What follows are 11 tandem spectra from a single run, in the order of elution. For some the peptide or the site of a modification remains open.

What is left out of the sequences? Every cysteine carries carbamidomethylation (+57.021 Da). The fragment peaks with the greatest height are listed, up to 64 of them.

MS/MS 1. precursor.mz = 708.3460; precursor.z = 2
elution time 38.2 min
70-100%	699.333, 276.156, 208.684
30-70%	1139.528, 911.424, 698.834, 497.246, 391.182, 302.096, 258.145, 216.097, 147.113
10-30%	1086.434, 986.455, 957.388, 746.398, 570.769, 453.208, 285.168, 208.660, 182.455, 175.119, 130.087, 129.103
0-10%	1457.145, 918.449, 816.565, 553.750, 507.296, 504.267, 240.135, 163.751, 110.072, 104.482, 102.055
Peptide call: QRPDGDIEIDEK as its M+1 isotope
Confidence: 0.99
Other possibilities: none
Marked peaks:
  147.113 y1
  276.156 y2
  391.182 y3
  504.267 y4
  746.398 y6
  918.449 y8
  285.168 b2
  497.246 b4
  911.424 b8
  1139.528 b10
  129.103 y1-H2O
  130.087 y1-NH3
  258.145 y2-H2O
  698.834 prec-H2O++
  699.333 prec-NH3++
  102.055 Imm-E

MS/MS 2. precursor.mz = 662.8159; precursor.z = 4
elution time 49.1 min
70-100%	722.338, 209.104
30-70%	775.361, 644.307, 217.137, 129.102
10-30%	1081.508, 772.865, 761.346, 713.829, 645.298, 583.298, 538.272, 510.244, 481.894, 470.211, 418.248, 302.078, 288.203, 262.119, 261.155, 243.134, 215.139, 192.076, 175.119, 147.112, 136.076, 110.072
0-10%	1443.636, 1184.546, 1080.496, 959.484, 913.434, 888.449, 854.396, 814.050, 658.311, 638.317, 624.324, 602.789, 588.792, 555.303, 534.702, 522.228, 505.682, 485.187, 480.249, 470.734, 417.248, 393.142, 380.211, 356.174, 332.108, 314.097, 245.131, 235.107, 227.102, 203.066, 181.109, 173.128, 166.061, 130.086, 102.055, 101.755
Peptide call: AHFNIKNDYTPEEEAEVRNENK as its M+1 isotope
Confidence: 0.99
Other possibilities: none
Marked peaks:
  147.112 y1
  261.155 y2
  380.211 y6++
  888.449 y7
  959.484 y8
  480.249 y8++
  722.338 y12++
  481.894 y12+++
  772.865 y13++
  854.396 y14++
  209.104 b2
  356.174 b3
  470.211 b4
  583.298 b5
  470.734 b8++
  602.789 b10++
  129.102 y1-H2O
  130.086 y1-NH3
  713.829 y12-NH3++
  1080.496 y18-H2O++
  227.102 b4-NH3++
  181.109 a2
  555.303 a5
  658.311 prec-NH3++++
  262.119 int(FN)
  393.142 int(NDY)
  485.187 int(PEEE)
  102.055 Imm-E
  110.072 Imm-H
  136.076 Imm-Y

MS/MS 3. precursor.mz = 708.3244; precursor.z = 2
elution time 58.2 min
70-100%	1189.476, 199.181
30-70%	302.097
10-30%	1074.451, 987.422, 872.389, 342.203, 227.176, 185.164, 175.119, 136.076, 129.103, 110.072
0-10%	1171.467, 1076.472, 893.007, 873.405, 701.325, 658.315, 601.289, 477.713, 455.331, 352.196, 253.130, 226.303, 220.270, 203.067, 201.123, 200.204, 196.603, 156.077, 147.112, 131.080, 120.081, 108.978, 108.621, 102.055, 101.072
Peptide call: IIDSN(+0.98)GNTYFDR
Confidence: 0.99
Other possibilities: none
Marked peaks:
  175.119 y1
  701.325 y5
  872.389 y7
  987.422 y8
  1074.451 y9
  1189.476 y10
  227.176 b2
  342.203 b3
  601.289 b6
  1171.467 y10-H2O
  199.181 a2
  203.067 int(DS)
  120.081 Imm-F
  136.076 Imm-Y

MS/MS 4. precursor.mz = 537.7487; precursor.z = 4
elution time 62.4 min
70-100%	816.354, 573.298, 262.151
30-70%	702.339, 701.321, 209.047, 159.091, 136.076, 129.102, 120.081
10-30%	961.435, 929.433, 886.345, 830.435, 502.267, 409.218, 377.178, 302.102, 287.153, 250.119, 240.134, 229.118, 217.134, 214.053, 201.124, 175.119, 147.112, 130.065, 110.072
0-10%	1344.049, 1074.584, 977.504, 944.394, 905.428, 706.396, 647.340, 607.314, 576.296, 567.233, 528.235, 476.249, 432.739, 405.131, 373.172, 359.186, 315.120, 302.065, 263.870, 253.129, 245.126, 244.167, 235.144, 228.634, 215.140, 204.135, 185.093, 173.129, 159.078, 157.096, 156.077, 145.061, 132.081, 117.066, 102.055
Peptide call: TM(+15.99)QDHADAWPFKEPVDSR as its M+2 isotope
Confidence: 0.95
Other possibilities: none
Marked peaks:
  175.119 y1
  262.151 y2
  377.178 y3
  476.249 y4
  573.298 y5
  287.153 y5++
  702.339 y6
  830.435 y7
  977.504 y8
  315.120 b5++
  886.345 b8
  245.126 y2-NH3
  185.093 b2-CH4SO
  502.267 int(PFKE)
  102.055 Imm-E
  110.072 Imm-H
  120.081 Imm-F
  159.091 Imm-W

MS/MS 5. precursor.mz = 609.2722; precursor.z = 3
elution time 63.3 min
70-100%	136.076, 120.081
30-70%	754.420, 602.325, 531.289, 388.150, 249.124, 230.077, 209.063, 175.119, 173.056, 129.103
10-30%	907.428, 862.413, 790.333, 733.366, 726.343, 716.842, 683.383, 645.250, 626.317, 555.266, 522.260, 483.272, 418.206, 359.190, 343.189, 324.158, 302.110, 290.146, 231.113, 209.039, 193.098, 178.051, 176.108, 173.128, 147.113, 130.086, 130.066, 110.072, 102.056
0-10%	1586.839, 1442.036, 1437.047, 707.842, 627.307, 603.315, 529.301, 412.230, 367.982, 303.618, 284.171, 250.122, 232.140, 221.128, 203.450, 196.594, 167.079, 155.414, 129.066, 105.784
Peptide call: DGGYSDDM(+15.99)TLASLAGAHK as its M+1 isotope
Confidence: 0.99
Other possibilities: none
Marked peaks:
  147.113 y1
  284.171 y2
  412.230 y4
  483.272 y5
  683.383 y7
  754.420 y8
  716.842 y14++
  173.056 b2
  230.077 b3
  129.103 y1-H2O
  130.086 y1-NH3
  707.842 y14-H2O++
  110.072 Imm-H
  136.076 Imm-Y

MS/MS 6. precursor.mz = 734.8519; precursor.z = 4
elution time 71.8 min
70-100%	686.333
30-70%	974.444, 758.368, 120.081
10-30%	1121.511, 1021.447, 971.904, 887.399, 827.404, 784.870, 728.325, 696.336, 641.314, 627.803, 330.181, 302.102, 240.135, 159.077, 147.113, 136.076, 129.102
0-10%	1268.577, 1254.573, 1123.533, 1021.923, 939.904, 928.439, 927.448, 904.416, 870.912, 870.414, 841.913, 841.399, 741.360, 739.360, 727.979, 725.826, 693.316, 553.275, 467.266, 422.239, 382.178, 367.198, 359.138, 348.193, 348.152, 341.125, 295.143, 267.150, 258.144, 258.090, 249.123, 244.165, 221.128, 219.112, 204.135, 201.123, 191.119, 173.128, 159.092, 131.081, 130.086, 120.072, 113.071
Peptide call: NKDYGGDKYIN(+0.98)GEIIPCTYPTYQPK as its M+1 isotope
Confidence: 0.30
Other possibilities: anything else (0.70)
Marked peaks:
  147.113 y1
  244.165 y2
  367.198 y6++
  1254.573 y10
  627.803 y10++
  728.325 b13++
  784.870 b14++
  841.399 b15++
  129.102 y1-H2O
  130.086 y1-NH3
  113.071 b2-H2O++
  330.181 a3
  136.076 Imm-Y

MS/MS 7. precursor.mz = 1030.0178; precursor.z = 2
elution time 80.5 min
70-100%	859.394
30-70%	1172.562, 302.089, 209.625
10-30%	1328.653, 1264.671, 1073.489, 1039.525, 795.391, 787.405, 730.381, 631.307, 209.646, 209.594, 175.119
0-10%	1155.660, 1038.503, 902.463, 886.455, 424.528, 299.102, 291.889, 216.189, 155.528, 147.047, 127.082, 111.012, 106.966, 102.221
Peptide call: VIMASEVGVVDVPPEDVM(+15.99)R as its M+1 isotope
Confidence: 0.90
Other possibilities: none
Marked peaks:
  175.119 y1
  859.394 y7
  1073.489 y9
  1172.562 y10
  1328.653 y12
  631.307 b6
  730.381 b7
  787.405 b8
  886.455 b9

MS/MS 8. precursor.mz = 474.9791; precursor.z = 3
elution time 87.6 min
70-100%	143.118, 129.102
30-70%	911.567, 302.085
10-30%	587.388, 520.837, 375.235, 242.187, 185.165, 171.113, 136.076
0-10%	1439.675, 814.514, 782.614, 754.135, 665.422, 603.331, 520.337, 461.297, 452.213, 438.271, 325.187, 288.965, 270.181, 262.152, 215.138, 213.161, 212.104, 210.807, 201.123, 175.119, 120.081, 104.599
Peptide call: GIVLKPNLLVLSR as its M+1 isotope
Confidence: 0.99
Other possibilities: none
Marked peaks:
  175.119 y1
  262.152 y2
  375.235 y3
  587.388 y5
  814.514 y7
  911.567 y8
  520.337 y9++
  171.113 b2
  270.181 b3
  143.118 a2
  242.187 a3
  185.165 int(IV-CO)
  201.123 int(LS)
  212.104 int(PN)
  213.161 int(IV)
  325.187 int(PNL)
  438.271 int(PNLL)
  520.837 y9++ 13C

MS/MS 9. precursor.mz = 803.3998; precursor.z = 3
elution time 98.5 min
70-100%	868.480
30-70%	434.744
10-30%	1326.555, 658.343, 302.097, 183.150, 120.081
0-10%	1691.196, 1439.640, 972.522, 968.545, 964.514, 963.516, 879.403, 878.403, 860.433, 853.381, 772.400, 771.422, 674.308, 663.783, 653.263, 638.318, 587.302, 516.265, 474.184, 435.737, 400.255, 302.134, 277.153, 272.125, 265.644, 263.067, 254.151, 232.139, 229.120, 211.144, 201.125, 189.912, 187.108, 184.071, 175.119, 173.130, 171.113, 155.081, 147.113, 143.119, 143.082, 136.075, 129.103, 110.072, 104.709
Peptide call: KDYMDSIGDSVDLVPIAAFHGR as its M+2 isotope
Confidence: 0.99
Other possibilities: none
Marked peaks:
  175.119 y1
  232.139 y2
  516.265 y4
  587.302 y5
  658.343 y6
  771.422 y7
  868.480 y8
  434.744 y8++
  653.263 b5
  853.381 b7
  1326.555 b12
  663.783 b12++
  1439.640 b13
  143.082 int(AA)
  143.119 int(IG-CO)
  171.113 int(IG)
  173.130 int(SI-CO)
  183.150 int(PI-CO)
  187.108 int(SV)
  201.125 int(SI)
  211.144 int(PI)
  229.120 int(DL)
  302.134 int(DSV)
  110.072 Imm-H
  120.081 Imm-F
  136.075 Imm-Y

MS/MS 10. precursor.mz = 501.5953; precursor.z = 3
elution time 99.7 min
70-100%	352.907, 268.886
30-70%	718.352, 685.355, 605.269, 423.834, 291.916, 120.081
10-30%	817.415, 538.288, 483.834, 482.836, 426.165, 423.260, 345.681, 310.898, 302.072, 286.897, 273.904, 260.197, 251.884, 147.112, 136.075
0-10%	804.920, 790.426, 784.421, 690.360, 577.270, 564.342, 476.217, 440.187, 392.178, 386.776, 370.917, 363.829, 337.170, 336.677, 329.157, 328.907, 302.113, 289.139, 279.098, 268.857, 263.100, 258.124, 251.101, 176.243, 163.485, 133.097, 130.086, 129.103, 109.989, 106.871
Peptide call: GDRFELVFDYLK as its M+1 isotope
Confidence: 0.99
Other possibilities: none
Marked peaks:
  147.112 y1
  260.197 y2
  423.260 y3
  538.288 y4
  685.355 y5
  784.421 y6
  329.157 b3
  476.217 b4
  605.269 b5
  718.352 b6
  817.415 b7
  129.103 y1-H2O
  130.086 y1-NH3
  577.270 a5
  690.360 a6
  426.165 int(FDY)
  120.081 Imm-F
  136.075 Imm-Y

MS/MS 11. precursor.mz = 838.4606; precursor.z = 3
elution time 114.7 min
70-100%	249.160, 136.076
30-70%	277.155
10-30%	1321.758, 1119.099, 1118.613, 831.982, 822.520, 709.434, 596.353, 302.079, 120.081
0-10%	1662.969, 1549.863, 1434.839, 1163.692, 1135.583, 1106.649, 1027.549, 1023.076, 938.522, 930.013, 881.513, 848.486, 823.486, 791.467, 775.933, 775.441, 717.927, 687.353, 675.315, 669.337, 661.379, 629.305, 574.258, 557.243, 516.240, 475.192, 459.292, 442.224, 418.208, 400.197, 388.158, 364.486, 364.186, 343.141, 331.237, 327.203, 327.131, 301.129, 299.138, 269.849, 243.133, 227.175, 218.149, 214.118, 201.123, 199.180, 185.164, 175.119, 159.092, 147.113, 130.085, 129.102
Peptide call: YLSSWNVLDLGTGNGLLLHQLAK as its M+1 isotope
Confidence: 0.99
Other possibilities: none
Marked peaks:
  147.113 y1
  218.149 y2
  331.237 y3
  459.292 y4
  596.353 y5
  709.434 y6
  822.520 y7
  1106.649 y10
  1163.692 y11
  1321.758 y13
  661.379 y13++
  1434.839 y14
  717.927 y14++
  1549.863 y15
  775.441 y15++
  1662.969 y16
  831.982 y16++
  881.513 y17++
  938.522 y18++
  1118.613 y21++
  277.155 b2
  364.186 b3
  1027.549 b19++
  129.102 y1-H2O
  130.085 y1-NH3
  201.123 y2-NH3
  930.013 y18-NH3++
  1023.076 y19-NH3++
  249.160 a2
  199.180 int(LL-CO)
  214.118 int(NV)
  227.175 int(LL)
  301.129 int(WN)
  327.203 int(NVL)
  388.158 int(SWN)
  400.197 int(WNV)
  475.192 int(SSWN)
  136.076 Imm-Y
  159.092 Imm-W

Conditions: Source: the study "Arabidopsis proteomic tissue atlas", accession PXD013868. Taxon: Arabidopsis thaliana. Conditions of this sample: strain: Columbia-0; genotype: wild type. The protease here was trypsin. Mass spectrometer Q Exactive HF, fragmentation HCD.